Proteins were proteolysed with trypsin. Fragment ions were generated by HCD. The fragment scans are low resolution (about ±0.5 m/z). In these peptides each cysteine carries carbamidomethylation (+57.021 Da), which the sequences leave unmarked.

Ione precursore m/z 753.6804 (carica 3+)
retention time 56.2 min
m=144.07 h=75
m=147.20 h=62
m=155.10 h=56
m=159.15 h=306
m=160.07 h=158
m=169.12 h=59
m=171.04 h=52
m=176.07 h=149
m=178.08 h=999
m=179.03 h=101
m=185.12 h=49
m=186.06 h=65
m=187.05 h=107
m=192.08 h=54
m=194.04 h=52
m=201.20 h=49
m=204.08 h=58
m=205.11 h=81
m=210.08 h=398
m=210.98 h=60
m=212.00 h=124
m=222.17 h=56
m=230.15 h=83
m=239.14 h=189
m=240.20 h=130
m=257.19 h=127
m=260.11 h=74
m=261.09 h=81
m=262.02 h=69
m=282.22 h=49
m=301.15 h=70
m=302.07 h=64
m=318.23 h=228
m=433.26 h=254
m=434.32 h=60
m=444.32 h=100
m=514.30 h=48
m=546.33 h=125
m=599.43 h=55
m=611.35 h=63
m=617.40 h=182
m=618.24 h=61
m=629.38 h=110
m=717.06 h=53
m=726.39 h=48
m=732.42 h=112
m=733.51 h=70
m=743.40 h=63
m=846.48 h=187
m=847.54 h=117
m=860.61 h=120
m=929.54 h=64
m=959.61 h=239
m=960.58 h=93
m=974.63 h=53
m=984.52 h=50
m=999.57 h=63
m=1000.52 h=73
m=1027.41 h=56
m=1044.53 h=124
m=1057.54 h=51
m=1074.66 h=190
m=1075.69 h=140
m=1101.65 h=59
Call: KQPGTSGNDNWDLNDALDGGGK (0.99)
Elemental formula: C93H143N29O37
Calculated monoisotopic mass: 2258.0200 Da
Matched intensity: 53%
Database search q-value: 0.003
Precursor neutral mass: 2258.019 Da
Termini: one end was not made by the enzyme
Stretches of unproven order: K1-Q2, G4-N10
Fragment annotation:
* 147.20 = y1
* 159.15 = imm W
* 178.08 = b3(2+)
* 204.08 = y2
* 239.14 = b2-18
* 257.19 = b2
* 261.09 = y3
* 318.23 = y4
* 433.26 = y5
* 434.32 = y5 M+1
* 546.33 = y6
* 617.40 = y7
* 618.24 = y7 M+1
* 732.42 = y8
* 733.51 = y8 M+1
* 846.48 = y9
* 847.54 = y9 M+1
* 959.61 = y10
* 960.58 = y10 M+1
* 999.57 = b10
* 1074.66 = y11
* 1075.69 = y11 M+1